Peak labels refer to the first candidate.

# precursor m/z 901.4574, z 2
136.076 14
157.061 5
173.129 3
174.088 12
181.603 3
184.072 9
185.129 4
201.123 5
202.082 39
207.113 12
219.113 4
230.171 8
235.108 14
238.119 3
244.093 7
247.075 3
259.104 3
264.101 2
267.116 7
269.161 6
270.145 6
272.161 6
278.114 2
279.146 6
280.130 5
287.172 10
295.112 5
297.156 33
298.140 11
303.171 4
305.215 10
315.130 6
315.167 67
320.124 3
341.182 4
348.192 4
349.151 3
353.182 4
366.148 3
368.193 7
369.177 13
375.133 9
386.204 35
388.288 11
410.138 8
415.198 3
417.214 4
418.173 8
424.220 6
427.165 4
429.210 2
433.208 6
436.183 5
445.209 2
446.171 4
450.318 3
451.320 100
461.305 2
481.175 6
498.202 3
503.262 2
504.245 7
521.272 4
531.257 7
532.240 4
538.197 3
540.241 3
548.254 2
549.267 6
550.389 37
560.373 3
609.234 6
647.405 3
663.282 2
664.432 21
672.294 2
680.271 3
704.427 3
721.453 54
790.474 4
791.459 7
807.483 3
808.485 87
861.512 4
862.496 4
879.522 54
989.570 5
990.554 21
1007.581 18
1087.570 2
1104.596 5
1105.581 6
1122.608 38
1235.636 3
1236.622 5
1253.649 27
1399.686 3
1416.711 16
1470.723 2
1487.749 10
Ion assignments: y(1) +K[TMTpro] at 451.32 | y(2) +V at 550.39 | y(3) +N at 664.43 | y(4) +G at 721.45 | y(5) +S at 808.49 | y(6) +A at 879.52 | y(7) +Q at 1007.58 | y(8) +D at 1122.61 | y(9) +M at 1253.65 | y(10) +Y at 1416.71 | y(11) +A at 1487.75 | b(2) +NS at 202.08 | b(3) +I at 315.17 | b(4) +A at 386.20 | b(5) +Y at 549.27 | y(3)-NH3 at 647.41 | y(4)-NH3 at 704.43 | y(5)-H2O at 790.47 | y(5)-NH3 at 791.46 | y(6)-H2O at 861.51 | y(6)-NH3 at 862.50 | y(7)-H2O at 989.57 | y(7)-NH3 at 990.55 | y(8)-H2O at 1104.60 | y(8)-NH3 at 1105.58 | y(9)-H2O at 1235.64 | y(9)-NH3 at 1236.62 | y(10)-NH3 at 1399.69 | y(11)-NH3 at 1470.72 | b(2)-H2O at 184.07 | b(3)-H2O at 297.16 | b(3)-NH3 at 298.14 | b(4)-H2O at 368.19 | b(4)-NH3 at 369.18 | b(5)-H2O at 531.26 | b(5)-NH3 at 532.24 | b(6)-NH3 at 663.28 | a(2) at 174.09 | a(3) at 287.17 | a(5) at 521.27 | internal SI-CO at 173.13 | internal IA at 185.13 | internal SI at 201.12 | internal AY-CO at 207.11 | internal AY at 235.11 | internal DQ at 244.09 | internal MD at 247.08 | internal SGN at 259.10 | internal YM-CO at 267.12 | internal SIA at 272.16 | internal YM at 295.11 | internal DQA at 315.13 | internal IAY at 348.19 | internal AYM at 366.15 | internal MDQ at 375.13 | internal YMD at 410.14 | internal MDQA at 446.17 | internal AYMD at 481.18 | internal YMDQ at 538.20 | imm(Y) at 136.08 | intact tag at 305.22
Suggested sequence: NSIAYMDQASGNVK[TMTpro], 99%
Modifications: a TMTpro tag on K14 | Chemical formula: C70[13C]7H125N19[15N]2O26S | Calculated monoisotopic mass: 1800.9001 Da | Precursor mass error: +0.1 ppm | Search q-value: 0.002 | From protein: Collagen alpha-1(III) chain (Col3a1, P08121) | Residues: 1372-1385 | Precursor neutral mass: 1800.900 Da

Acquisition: The material is from Mus musculus. Conditions of this sample: multiplex: pooled TMTpro-16plex channels of mixed experimental conditions. Proteolytic enzyme: trypsin. The instrument was Orbitrap Eclipse, and the fragmentation method was HCD.